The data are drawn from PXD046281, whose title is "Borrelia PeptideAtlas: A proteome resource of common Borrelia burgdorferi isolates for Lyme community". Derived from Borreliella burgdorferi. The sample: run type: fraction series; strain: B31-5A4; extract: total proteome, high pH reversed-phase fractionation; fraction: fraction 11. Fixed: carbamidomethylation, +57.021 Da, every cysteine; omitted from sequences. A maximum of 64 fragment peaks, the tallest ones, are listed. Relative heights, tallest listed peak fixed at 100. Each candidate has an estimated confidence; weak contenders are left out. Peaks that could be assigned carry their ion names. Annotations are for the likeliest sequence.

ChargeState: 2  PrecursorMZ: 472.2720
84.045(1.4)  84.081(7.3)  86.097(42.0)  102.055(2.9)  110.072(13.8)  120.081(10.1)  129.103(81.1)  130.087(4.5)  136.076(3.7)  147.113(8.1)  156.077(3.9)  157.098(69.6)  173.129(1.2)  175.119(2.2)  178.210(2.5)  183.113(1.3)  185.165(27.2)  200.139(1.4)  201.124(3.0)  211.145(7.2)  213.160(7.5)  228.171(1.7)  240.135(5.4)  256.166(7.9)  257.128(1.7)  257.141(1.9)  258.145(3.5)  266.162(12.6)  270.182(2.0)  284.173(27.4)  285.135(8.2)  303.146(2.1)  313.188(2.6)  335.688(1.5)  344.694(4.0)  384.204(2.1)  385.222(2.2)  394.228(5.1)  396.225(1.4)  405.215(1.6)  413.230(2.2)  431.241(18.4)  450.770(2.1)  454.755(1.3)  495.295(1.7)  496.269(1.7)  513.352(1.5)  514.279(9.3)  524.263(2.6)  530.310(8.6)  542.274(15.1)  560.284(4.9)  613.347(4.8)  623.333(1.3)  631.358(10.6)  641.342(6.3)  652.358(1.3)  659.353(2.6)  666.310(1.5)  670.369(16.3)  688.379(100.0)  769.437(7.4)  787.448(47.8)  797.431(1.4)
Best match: unidentified